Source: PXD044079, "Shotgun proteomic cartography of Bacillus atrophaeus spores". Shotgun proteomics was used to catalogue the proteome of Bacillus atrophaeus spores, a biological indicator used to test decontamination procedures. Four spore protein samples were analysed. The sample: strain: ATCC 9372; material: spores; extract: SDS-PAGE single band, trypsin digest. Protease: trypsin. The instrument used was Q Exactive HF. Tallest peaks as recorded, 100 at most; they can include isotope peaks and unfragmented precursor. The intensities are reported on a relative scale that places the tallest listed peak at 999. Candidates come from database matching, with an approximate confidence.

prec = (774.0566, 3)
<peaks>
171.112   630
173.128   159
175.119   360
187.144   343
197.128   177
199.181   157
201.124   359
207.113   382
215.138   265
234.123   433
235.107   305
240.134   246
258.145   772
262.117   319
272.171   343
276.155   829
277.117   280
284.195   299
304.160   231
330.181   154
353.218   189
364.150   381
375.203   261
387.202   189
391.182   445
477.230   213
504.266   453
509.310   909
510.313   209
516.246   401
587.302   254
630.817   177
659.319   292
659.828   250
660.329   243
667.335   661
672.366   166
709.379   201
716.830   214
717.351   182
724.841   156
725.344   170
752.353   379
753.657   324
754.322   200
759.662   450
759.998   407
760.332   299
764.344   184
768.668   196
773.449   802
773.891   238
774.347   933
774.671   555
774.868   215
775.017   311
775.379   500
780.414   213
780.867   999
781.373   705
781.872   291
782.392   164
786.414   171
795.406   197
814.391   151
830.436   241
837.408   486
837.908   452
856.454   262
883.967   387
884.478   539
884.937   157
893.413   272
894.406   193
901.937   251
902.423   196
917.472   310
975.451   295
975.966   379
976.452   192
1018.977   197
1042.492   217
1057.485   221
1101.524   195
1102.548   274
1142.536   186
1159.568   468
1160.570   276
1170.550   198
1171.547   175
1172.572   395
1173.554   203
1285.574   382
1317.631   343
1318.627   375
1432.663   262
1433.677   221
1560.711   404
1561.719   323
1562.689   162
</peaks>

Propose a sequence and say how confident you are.
GILSFELGADGTGGQHLYLDEK - 99%

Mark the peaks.
780.867 y15++, 276.155 y2, 258.145 y2-H2O, 781.373 y15++ isotope, 667.335 y5, 171.112 b2, 837.408 y16++, 1159.568 y10, 504.266 y4, 837.908 y16++ isotope, 391.182 y3, 1560.711 y15, 364.150 int(SFE), 752.353 y14++, 1318.627 y12 isotope, 1317.631 y12, 1561.719 y15 isotope, 917.472 y7, 284.195 b3, 975.451 y18++, 659.319 y12++, 781.872 y15++ 2nd isotope, 1160.570 parent++, 1102.548 y9, 893.413 y17-NH3++, 1432.663 y13, 901.937 y17++, 1433.677 y13 isotope, 716.830 y13++, 477.230 int(LSFE), 780.414 y6, 1018.977 y19++, 353.218 b4-H2O, 1142.536 y10-NH3, 717.351 y20+++, 630.817 y11++